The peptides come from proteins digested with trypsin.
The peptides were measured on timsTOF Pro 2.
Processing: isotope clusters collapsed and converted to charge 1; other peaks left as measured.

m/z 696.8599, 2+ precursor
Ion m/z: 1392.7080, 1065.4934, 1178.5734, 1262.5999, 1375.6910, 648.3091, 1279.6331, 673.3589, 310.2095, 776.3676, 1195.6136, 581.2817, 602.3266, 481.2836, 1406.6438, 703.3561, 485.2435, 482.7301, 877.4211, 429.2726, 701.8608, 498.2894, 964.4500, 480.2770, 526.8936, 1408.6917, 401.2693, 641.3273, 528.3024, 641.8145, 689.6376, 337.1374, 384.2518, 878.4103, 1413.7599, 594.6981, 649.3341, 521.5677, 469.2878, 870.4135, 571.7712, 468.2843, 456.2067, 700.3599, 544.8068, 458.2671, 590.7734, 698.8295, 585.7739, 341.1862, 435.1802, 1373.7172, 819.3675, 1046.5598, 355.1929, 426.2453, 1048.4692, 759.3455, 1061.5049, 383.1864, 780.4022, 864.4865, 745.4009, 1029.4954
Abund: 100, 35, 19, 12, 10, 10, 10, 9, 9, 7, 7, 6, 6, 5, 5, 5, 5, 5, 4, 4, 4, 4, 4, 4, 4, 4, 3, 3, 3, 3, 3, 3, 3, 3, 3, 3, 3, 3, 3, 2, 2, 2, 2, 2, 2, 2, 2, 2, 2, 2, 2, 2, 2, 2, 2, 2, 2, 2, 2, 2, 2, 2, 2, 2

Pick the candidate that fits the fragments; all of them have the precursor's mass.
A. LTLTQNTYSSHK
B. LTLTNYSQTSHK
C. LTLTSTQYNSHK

Select C (LTLTSTQYNSHK). Matching the b and y ions to the spectrum gives 6 for A, 6 for B and 11 for C.

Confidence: 0.99
Labelled peaks:
485.2435  y4
648.3091  y5
776.3676  y6
877.4211  y7
964.4500  y8
482.7301  y8++
1065.4934  y9
1178.5734  y10
1279.6331  y11
429.2726  b4
745.4009  b7
759.3455  y6-NH3
1048.4692  y9-NH3
581.2817  y10-NH3++
1262.5999  y11-NH3
310.2095  b3-H2O
498.2894  b5-H2O
1392.7080  p